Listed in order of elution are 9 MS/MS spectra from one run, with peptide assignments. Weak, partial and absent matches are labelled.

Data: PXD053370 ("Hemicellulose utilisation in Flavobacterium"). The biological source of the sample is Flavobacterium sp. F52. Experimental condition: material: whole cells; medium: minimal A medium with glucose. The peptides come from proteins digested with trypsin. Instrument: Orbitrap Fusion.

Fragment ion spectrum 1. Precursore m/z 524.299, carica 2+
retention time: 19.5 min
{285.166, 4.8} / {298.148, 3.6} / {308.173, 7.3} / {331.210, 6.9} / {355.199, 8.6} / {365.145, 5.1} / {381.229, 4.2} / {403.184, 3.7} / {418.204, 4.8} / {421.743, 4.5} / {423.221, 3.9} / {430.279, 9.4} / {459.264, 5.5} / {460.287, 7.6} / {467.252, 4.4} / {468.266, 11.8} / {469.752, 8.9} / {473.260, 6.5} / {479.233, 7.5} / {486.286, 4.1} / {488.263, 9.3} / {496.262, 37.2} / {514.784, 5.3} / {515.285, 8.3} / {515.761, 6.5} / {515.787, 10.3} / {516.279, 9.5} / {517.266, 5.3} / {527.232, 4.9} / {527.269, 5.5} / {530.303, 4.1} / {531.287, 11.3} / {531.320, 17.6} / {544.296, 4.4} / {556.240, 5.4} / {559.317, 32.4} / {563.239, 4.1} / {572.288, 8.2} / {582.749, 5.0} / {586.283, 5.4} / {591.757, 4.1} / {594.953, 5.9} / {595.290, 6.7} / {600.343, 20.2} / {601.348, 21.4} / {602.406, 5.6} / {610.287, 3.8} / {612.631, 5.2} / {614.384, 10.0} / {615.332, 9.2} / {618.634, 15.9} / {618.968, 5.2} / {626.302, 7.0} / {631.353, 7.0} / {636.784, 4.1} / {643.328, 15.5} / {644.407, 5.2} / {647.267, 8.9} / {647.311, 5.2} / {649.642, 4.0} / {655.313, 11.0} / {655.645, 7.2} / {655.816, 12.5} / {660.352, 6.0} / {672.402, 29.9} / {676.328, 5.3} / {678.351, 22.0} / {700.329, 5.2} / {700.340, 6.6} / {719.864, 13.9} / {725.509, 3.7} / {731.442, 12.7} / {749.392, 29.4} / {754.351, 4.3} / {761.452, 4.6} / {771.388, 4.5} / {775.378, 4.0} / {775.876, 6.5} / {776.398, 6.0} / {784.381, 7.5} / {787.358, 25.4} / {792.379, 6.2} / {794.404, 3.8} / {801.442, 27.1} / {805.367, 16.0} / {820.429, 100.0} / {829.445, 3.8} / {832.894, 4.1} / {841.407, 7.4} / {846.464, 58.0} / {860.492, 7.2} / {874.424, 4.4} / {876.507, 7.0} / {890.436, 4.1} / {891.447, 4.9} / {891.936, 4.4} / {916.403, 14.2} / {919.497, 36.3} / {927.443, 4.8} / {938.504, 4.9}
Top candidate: KVAAFLQDR (almost certain, 99%)
Modified residues: none; Measured neutral mass: 1046.583 Da
Explained peaks:
820.429: y7+
919.497: y8+
749.392: y6+
678.351: y5+
531.287: y4+
515.787: p-NH3++
418.204: y3+

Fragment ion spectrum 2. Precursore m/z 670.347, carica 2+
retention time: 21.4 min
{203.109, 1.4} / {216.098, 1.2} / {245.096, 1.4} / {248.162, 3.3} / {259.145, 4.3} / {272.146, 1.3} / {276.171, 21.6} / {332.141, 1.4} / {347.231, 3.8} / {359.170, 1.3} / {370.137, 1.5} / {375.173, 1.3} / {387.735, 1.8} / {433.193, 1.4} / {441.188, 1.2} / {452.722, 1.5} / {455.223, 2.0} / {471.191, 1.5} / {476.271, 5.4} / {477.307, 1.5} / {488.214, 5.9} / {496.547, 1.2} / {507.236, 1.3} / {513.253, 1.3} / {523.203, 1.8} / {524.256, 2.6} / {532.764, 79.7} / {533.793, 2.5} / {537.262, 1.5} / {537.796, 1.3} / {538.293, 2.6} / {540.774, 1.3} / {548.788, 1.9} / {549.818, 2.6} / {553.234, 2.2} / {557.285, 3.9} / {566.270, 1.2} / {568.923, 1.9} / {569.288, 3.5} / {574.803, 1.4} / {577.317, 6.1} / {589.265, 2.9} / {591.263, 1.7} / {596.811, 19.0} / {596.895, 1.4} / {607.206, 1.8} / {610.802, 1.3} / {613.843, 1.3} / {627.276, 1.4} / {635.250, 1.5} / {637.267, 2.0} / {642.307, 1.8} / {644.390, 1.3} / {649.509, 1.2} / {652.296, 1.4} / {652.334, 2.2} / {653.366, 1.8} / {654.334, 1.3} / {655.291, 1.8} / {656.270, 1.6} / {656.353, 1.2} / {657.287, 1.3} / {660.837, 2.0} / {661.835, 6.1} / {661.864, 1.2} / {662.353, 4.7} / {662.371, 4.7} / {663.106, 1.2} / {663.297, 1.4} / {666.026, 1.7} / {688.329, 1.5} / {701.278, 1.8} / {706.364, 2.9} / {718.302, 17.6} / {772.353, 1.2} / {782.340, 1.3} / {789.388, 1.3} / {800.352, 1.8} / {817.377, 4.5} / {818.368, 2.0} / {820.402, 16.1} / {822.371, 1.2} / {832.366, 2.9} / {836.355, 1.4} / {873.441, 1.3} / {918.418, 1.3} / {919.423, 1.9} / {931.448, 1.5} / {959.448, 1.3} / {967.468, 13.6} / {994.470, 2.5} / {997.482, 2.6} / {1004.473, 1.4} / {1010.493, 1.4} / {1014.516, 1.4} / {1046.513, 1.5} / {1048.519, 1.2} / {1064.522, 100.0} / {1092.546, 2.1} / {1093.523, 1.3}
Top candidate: FKPFNETEVTK (almost certain, 99%)
Modified residues: none; Measured neutral mass: 1338.679 Da
Explained peaks:
1064.522: y9+
532.764: y9++
276.171: b2+
596.811: y10++
718.302: internal PFNETE
820.402: y7+
967.468: y8+
577.317: y5+
661.835: p-NH3++
488.214: internal PFNE
476.271: y4+
259.145: b2-NH3+
347.231: y3+
248.162: y2+
706.364: y6+
589.265: internal PFNET
524.256: y9-NH3++
1092.546: b9+
1046.513: y9-H2O+
359.170: internal PFN

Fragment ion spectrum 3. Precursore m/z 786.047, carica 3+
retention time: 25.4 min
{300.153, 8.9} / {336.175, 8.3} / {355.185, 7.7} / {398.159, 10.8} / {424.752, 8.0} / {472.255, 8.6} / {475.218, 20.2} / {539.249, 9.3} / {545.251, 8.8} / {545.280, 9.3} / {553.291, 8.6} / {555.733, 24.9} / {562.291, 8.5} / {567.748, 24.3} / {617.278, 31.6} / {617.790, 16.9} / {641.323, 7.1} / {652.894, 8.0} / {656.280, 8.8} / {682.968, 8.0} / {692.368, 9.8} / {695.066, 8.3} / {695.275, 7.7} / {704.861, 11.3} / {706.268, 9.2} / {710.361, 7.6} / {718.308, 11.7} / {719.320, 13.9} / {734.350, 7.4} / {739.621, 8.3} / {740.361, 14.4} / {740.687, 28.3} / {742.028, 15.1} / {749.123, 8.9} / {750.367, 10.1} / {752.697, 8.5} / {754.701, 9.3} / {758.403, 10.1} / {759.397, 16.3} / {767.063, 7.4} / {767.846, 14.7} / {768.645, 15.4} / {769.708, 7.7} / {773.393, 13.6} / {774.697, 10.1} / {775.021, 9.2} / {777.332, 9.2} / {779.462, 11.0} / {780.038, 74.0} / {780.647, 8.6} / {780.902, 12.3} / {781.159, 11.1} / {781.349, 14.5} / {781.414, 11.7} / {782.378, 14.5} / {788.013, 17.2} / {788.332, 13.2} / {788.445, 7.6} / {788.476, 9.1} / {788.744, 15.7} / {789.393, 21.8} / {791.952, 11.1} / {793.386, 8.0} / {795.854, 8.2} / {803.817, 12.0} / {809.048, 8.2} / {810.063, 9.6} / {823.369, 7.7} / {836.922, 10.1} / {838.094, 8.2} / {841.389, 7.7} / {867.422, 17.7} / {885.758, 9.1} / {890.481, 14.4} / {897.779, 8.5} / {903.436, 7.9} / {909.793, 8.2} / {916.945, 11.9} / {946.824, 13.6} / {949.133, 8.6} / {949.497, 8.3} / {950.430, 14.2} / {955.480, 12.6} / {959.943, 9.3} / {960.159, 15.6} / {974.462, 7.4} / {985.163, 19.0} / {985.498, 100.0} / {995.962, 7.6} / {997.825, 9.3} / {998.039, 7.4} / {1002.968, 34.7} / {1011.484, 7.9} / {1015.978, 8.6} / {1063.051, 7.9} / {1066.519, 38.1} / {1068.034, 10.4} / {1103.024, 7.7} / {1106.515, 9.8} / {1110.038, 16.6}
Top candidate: HSKGDAIIVSDVGQHQMFAC[Carbamidomethyl]R (almost certain, 99%)
Modified residues: carbamidomethylation on C20; Measured neutral mass: 2355.119 Da
Explained peaks:
780.038: p-H2O+++
1066.519: y19++
1002.968: b19-NH3++
617.278: y10++
567.748: y9++
1110.038: y20++
767.846: y13++
740.361: y20+++
718.308: y12++
836.922: b16++
300.153: internal DAI
553.291: b11-H2O++
562.291: b11++
1011.484: b19++
355.185: b7++

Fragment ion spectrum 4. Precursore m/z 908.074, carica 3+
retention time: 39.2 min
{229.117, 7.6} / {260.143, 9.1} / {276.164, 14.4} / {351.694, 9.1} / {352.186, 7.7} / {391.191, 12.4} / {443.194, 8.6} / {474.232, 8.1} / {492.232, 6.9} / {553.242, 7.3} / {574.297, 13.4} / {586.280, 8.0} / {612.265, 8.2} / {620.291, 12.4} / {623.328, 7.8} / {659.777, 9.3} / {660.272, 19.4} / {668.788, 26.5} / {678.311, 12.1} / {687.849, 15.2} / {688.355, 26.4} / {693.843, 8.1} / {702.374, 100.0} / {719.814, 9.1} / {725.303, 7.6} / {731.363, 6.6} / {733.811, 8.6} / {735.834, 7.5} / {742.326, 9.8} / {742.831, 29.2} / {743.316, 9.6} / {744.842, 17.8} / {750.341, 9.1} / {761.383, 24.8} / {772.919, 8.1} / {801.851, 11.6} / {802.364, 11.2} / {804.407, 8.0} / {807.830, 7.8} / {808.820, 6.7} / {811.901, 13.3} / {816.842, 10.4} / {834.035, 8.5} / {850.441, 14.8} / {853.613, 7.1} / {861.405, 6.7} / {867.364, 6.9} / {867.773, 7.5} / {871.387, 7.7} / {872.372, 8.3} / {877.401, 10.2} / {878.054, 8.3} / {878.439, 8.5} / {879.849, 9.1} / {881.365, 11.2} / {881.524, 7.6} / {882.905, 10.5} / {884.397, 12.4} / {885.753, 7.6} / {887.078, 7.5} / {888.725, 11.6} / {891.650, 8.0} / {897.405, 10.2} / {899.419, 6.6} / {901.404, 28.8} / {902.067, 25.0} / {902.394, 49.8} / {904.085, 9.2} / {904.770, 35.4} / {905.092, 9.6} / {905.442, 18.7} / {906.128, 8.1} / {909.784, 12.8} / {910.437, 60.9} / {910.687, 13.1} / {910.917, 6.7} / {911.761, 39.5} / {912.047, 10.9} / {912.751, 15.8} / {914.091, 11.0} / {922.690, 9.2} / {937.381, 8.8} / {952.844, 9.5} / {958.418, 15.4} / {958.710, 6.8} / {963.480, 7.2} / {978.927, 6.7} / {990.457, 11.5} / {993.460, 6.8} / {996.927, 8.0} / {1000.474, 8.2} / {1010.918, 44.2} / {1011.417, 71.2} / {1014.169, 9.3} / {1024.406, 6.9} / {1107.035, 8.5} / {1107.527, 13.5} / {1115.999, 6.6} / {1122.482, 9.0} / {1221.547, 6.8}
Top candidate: SDERGNEGLYNTFM[Oxidation]ENFPITDTR (highly likely, 90%)
Modified residues: oxidation on M14; Measured neutral mass: 2721.200 Da
Explained peaks:
702.374: y6+
1011.417: b17++ isotope
902.394: p-NH3+++
1010.918: b17++
668.788: b12++
902.067: p-H2O+++
660.272: b12-NH3++
958.418: b9+
276.164: y2+
391.191: y3+
620.291: y10++
882.905: y14++
742.326: b13++
659.777: b12-H2O++
351.694: y6++
937.381: b16++
733.811: b13-NH3++
474.232: y4-H2O+
735.834: y12-NH3++
963.480: y8+
492.232: y4+
1221.547: y10-H2O+
1115.999: b19++

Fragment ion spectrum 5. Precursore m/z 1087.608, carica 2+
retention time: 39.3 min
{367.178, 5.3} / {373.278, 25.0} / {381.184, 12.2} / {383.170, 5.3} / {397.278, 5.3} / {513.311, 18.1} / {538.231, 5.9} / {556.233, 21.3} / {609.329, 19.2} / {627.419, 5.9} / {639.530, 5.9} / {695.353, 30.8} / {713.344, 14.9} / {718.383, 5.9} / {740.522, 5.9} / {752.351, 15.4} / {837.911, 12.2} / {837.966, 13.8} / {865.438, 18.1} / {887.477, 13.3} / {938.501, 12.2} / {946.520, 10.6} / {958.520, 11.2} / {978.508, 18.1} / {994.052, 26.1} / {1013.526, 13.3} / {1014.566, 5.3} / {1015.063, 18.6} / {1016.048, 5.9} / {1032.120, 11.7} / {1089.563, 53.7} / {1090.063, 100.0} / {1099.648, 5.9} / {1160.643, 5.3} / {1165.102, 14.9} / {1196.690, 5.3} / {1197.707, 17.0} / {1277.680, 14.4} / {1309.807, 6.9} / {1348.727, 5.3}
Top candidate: GIISEHDLIVAQASNPGVLIK (highly likely, 90%)
Modified residues: none; Measured neutral mass: 2173.201 Da
Explained peaks:
994.052: y19-NH3++
373.278: y3+
865.438: b8+
978.508: b9+
752.351: b7+
837.966: y16++
1309.807: y13+
397.278: internal LIVA
1014.566: b20++
1196.690: y12+

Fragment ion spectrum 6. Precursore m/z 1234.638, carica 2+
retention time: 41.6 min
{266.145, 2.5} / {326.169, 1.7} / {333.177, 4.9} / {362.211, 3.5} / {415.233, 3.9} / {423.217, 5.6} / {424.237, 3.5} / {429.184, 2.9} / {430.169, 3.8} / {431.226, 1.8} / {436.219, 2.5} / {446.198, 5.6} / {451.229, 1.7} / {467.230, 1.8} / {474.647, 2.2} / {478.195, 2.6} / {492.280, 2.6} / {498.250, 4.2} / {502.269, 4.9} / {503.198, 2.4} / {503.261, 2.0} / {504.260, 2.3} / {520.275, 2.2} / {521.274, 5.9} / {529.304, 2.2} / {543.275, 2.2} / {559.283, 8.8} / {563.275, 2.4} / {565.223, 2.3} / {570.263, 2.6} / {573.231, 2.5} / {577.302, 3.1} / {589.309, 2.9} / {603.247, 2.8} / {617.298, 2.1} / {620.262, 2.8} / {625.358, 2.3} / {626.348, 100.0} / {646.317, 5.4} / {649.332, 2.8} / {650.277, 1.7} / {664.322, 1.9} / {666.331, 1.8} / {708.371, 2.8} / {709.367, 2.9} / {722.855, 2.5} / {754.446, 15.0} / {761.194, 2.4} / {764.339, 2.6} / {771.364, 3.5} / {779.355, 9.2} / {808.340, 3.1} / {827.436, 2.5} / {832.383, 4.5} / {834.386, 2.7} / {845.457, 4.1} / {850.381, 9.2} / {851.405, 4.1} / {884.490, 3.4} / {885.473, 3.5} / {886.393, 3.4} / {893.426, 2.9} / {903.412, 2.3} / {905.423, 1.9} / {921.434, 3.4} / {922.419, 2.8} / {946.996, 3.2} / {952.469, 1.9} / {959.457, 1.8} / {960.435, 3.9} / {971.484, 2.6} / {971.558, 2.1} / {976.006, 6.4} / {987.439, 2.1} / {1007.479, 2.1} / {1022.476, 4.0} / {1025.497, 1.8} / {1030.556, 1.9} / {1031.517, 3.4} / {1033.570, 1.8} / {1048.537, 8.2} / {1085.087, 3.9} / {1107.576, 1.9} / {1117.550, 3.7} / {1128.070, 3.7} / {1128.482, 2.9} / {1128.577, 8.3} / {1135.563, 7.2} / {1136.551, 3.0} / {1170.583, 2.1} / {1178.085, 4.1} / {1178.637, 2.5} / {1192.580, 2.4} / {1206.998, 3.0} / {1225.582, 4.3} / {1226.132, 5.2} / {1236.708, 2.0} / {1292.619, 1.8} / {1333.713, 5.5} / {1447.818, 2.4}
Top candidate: ITSAFGSDAATIGVFFEKPPVEGK (almost certain, 99%)
Modified residues: none; Measured neutral mass: 2467.261 Da
Explained peaks:
626.348: y6+
754.446: y7+
779.355: b8+
850.381: b9+
559.283: b6-H2O+
1048.537: y20++
1135.563: b12+
1333.713: y12+
646.317: b7-H2O+
1226.132: p-NH3++
333.177: y3+
502.269: b5-H2O+
832.383: b9-H2O+
845.457: y16++
1178.085: y23++
1022.476: b11+
1117.550: b12-H2O+
921.434: b10+
577.302: b6+
492.280: a5+
1192.580: b13+
903.412: b10-H2O+
520.275: b5+
529.304: y5+
664.322: b7+
1030.556: y9+
326.169: internal PVE
451.229: internal GVFF

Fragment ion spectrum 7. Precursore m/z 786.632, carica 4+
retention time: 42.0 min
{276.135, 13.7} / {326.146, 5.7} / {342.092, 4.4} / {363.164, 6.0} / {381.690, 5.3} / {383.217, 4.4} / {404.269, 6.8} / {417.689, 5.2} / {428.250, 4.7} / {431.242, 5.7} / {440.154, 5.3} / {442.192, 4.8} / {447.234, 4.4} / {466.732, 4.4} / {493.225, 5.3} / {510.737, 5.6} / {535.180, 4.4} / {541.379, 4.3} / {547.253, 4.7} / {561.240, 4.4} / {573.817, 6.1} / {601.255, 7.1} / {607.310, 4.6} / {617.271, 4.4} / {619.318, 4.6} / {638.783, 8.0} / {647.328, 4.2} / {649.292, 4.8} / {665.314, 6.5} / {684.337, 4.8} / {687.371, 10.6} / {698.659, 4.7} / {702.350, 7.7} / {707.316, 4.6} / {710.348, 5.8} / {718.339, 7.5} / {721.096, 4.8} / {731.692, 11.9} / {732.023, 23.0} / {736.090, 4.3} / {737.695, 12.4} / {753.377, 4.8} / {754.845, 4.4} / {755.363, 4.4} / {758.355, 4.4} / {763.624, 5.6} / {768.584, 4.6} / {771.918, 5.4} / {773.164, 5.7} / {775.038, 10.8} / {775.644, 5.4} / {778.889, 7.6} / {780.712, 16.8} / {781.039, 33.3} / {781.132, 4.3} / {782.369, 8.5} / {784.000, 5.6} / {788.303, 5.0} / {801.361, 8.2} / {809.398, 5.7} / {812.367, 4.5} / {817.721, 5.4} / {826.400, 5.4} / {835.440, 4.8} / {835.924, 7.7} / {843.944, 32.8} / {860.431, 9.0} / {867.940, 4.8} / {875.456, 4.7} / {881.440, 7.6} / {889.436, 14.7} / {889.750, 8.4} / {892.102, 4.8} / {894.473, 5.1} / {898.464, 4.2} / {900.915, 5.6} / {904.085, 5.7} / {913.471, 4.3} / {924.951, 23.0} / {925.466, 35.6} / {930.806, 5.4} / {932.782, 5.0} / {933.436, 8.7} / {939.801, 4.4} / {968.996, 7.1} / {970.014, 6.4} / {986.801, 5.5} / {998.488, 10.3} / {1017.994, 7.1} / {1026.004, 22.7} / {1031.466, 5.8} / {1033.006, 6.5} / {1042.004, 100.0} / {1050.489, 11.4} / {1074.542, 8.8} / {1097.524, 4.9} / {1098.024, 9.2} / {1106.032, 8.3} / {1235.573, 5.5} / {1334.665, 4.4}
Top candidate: IDSYGTVDELNSYIGLIRDQEIDSHYK (highly likely, 90%)
Modified residues: none; Measured neutral mass: 3142.499 Da
Explained peaks:
925.466: y15++
843.944: y14++
1026.004: y17++
782.369: p-NH3++++
702.350: y11++
778.889: y13-NH3++
718.339: b7-H2O+
968.996: y16++
381.690: y6++
835.440: y14-NH3++
649.292: y5+
684.337: y17+++
447.234: y3+

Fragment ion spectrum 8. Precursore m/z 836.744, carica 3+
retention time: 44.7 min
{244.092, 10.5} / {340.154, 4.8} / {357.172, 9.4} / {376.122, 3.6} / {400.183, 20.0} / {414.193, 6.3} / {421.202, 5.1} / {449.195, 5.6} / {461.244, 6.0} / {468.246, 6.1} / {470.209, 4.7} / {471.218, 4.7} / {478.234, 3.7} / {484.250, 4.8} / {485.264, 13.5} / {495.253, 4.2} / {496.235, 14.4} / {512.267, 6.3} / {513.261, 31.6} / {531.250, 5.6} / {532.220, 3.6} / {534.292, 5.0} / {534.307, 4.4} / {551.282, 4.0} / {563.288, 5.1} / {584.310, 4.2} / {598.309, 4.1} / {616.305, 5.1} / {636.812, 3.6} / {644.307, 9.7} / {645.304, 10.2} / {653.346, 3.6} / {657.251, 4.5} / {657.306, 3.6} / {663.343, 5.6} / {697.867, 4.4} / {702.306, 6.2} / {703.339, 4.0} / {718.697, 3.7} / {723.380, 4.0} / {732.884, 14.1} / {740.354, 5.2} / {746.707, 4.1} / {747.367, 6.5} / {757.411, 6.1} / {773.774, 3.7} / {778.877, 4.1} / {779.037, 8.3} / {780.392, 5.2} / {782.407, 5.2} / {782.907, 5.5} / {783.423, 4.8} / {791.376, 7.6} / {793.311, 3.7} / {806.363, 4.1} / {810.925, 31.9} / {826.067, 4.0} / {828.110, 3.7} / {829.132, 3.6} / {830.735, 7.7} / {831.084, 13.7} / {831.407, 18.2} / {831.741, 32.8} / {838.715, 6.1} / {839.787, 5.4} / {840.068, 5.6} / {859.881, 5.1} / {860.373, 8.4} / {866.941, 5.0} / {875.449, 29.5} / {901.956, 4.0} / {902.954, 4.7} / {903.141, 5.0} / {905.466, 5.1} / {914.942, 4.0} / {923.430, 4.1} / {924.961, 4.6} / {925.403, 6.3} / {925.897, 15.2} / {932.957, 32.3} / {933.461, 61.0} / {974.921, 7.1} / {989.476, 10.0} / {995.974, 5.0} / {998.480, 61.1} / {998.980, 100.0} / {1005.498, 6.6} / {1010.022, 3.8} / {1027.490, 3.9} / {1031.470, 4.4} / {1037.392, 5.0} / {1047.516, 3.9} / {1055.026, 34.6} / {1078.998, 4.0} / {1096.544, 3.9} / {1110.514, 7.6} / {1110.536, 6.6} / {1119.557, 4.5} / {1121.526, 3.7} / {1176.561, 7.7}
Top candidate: GVDQLMDEGVAQLFTLEMNNRK (highly likely, 90%)
Modified residues: none; Measured neutral mass: 2507.210 Da
Explained peaks:
998.980: y17++ isotope
998.480: y17++
933.461: y16++ isotope
1055.026: y18++
932.957: y16++
810.925: y14++
513.261: b5+
875.449: y15++
400.183: b4+
496.235: b5-NH3+
732.884: y12++
831.084: p-NH3+++
645.304: y5-NH3+
989.476: y17-H2O++
644.307: b6+
357.172: internal DQL
830.735: p-H2O+++
1176.561: y20++
791.376: y6+
1005.498: y8+
1110.536: y19-NH3++
782.907: y13++ isotope
782.407: y13++
616.305: a6+
866.941: y15-NH3++
495.253: b5-H2O+

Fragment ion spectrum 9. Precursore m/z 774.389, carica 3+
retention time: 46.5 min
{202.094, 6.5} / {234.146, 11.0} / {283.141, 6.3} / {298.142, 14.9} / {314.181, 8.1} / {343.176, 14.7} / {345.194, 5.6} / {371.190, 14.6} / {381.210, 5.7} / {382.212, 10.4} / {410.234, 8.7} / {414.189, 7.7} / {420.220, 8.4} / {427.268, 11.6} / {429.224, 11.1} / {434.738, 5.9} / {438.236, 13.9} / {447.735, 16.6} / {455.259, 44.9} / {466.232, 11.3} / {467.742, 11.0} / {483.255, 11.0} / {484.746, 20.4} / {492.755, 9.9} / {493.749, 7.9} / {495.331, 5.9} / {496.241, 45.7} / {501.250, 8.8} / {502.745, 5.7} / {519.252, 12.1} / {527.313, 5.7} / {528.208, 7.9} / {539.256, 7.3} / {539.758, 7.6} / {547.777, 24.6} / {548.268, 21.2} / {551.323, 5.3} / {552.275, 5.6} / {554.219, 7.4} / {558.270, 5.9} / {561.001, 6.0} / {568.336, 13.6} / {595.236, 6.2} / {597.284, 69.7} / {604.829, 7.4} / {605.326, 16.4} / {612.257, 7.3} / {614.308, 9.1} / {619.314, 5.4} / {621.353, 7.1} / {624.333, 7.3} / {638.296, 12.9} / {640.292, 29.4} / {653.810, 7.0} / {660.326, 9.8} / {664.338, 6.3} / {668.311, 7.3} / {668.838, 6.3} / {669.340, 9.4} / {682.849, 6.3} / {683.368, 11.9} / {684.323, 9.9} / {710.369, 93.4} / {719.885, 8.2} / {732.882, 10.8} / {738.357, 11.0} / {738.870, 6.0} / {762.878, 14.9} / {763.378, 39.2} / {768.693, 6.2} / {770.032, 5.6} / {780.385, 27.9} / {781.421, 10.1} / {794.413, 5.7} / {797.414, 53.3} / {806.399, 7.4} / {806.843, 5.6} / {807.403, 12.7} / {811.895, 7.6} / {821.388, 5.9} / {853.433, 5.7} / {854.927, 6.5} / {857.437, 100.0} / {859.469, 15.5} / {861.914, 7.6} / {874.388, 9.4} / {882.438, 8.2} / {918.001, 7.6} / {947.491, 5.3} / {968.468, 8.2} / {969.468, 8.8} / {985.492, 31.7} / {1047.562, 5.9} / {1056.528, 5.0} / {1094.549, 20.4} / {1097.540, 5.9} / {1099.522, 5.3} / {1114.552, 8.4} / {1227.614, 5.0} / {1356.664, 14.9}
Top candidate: IGGNIIDNPAELEQFITDFSK (about even, 50%); IGGNIIDNPAELEQFLTDFSK (about even, 50%)
These differ only by I and L, which have the same mass.
Measured neutral mass: 2320.145 Da
Explained peaks (top candidate):
857.437: y7+
710.369: y6+
597.284: y5+
797.414: b8+
496.241: y4+
455.259: b5+
985.492: y8+
780.385: b8-NH3+
484.746: y8-NH3++
1094.549: b11+
762.878: y13++
1356.664: y11+
371.190: internal LEQ
438.236: b5-NH3+
568.336: b6+
683.368: b7+
427.268: a5+
429.224: y7++
234.146: y2+
614.308: y10++
969.468: y8-NH3+ isotope
420.220: y7-H2O++
1114.552: y9+
968.468: y8-NH3+
283.141: internal NPA
381.210: y3+
551.323: b6-NH3+
947.491: b10-H2O+
1227.614: y10+